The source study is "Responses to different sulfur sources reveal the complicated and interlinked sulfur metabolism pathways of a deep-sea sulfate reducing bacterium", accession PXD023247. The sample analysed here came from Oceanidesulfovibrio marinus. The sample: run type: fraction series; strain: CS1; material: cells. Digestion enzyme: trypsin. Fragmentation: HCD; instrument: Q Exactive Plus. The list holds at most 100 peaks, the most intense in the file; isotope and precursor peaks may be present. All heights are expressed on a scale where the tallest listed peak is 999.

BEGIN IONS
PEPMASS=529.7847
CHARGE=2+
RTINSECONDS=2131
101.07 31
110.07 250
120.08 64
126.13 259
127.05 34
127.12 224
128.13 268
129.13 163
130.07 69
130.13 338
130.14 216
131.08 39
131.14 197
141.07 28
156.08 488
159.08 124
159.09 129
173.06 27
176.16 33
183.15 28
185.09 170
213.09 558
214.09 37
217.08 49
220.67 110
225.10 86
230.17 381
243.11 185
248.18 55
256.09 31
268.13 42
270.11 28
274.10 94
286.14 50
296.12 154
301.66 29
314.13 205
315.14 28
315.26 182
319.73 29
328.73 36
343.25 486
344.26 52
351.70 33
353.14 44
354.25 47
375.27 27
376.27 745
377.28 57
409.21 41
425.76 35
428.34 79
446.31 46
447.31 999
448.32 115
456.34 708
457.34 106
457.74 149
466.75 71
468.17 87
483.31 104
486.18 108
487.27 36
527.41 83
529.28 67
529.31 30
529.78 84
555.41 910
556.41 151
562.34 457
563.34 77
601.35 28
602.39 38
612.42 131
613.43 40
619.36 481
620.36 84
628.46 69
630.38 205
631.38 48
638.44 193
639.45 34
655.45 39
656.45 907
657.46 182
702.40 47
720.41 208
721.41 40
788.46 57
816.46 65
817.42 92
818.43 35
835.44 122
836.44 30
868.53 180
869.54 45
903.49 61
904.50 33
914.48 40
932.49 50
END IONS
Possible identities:
* [TMT6plex]-GPVFWSH [outside chance]
Observed mass: 1057.555 Da
Annotated peaks:
156.08: y1
243.11: y2
483.31: b3
630.38: b4
816.46: b5
903.49: b6
225.10: y2-H2O
602.39: a4
788.46: a5
529.78: precursor^2
110.07: imm(H)
120.08: imm(F)
159.09: imm(W)
230.17: cleaved tag
126.13: reporter
127.12: reporter
128.13: reporter
129.13: reporter
130.13: reporter
130.14: reporter
131.14: reporter
631.38: b4 isotope
904.50: b6 isotope